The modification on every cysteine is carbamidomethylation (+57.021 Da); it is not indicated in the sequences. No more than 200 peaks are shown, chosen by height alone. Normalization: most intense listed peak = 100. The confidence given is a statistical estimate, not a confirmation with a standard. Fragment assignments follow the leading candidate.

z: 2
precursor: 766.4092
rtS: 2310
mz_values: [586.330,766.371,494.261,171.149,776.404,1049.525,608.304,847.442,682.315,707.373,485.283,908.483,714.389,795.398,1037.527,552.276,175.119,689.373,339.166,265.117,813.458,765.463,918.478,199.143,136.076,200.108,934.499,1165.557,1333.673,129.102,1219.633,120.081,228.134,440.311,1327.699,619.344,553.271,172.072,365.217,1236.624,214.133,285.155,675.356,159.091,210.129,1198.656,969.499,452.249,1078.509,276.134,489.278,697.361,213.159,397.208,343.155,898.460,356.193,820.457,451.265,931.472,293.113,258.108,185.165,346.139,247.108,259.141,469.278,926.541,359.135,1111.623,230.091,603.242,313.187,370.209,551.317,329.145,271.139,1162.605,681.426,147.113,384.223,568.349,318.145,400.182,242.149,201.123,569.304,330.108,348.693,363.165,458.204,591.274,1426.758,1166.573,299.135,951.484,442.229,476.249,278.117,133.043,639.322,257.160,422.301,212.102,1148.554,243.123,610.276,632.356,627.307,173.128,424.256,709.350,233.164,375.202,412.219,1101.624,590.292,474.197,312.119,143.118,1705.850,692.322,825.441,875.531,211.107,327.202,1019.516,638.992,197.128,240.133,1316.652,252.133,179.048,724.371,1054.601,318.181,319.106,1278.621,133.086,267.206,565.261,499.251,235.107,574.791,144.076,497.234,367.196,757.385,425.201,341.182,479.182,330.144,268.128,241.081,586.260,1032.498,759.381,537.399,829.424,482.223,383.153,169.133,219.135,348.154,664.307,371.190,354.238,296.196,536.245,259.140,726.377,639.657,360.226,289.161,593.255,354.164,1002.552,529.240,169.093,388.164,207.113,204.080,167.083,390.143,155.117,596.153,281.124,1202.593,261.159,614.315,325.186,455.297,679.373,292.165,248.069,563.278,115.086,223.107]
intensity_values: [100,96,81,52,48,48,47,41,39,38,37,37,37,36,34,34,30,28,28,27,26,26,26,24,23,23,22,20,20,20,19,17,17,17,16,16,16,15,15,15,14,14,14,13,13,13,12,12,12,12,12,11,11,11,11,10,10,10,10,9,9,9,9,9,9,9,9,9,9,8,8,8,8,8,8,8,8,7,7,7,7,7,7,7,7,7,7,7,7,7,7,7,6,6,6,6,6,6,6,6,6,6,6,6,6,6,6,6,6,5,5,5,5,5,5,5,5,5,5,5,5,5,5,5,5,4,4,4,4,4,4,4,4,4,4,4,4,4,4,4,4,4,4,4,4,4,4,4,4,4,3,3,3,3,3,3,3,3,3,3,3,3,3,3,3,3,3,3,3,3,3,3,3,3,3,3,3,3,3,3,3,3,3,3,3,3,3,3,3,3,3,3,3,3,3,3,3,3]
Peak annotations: y4 at 494.261 | a2 at 171.149 | y9 at 1049.525 | y5 at 608.304 | y6 at 707.373 | b2 at 199.143 | imm(Y) at 136.076 | y8 at 934.499 | y12 at 1333.673 | y1-H2O at 129.102 | y11 at 1219.633 | internal-NGL at 285.155 | y3 at 397.208 | y7 at 820.457 | b3 at 313.187 | b4 at 370.209 | internal-VNG at 271.139 | y10 at 1162.605 | y1 at 147.113 | internal-VNGL at 384.223 | internal-NGLD at 400.182 | y5-NH3 at 591.274 | internal-NPS at 299.135 | internal-DNLV at 442.229 | y4-H2O at 476.249 | internal-LVNP at 424.256 | y5-H2O at 590.292 | b8 at 825.441 | internal-NLV at 327.202 | y12-NH3 at 1316.652 | internal-PSY-H2O at 330.144 | y9-NH3 at 1032.498 | internal-PSY at 348.154 | internal-NPS-H2O at 281.124 | y2-H2O at 292.165
Candidates, best first: {"VVNGLDNLVNPSYK": "almost certain"}
Molecular formula: C68H110N18O22
Backbone bonds with an ion: 11 of 13
Protein: peptidylprolyl isomerase (LOC112292015, A0A2K1JBB9)
Stretches of unproven order: S12-Y13

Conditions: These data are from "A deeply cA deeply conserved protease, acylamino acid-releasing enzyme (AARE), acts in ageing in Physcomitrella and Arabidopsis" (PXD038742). Experimental condition: organism: Physcomitrella patens. Cleaved with trypsin. Acquisition instrument: Q Exactive.